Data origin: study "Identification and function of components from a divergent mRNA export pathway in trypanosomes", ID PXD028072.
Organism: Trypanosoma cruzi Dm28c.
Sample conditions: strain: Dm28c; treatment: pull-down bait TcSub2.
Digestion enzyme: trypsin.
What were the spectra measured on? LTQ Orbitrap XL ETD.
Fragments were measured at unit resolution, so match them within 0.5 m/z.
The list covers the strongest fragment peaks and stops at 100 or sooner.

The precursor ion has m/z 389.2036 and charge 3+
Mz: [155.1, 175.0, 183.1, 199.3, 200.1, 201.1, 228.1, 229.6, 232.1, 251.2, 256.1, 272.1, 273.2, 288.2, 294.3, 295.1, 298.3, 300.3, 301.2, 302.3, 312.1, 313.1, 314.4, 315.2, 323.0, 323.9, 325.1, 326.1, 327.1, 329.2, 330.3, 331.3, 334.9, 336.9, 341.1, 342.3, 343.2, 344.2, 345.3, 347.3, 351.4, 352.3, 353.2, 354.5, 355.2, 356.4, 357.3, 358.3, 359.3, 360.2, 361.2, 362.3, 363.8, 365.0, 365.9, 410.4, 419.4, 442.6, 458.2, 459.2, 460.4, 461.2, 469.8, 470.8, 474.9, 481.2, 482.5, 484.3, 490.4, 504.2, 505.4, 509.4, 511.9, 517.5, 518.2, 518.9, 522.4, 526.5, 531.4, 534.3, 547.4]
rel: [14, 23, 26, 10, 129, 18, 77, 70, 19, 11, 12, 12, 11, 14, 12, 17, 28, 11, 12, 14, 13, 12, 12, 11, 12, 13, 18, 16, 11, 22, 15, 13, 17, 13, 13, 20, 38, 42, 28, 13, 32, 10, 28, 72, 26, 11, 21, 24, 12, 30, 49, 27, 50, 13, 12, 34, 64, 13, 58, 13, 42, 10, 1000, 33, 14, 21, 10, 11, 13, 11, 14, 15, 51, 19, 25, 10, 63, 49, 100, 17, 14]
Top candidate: NLTELHPEGR, 99%
Modifications: none | Formula: C49H80N16O17 | Theoretical neutral mass: 1164.5887 Da | Precursor error: +0.2 ppm | Share of listed intensity explained: 42% | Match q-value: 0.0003 | Species: Trypanosoma cruzi | Measured neutral mass: 1164.589 Da
Fragment ions: 469.8 y8²⁺, 200.1 a2, 228.1 b2, 361.2 y3, 329.2 b3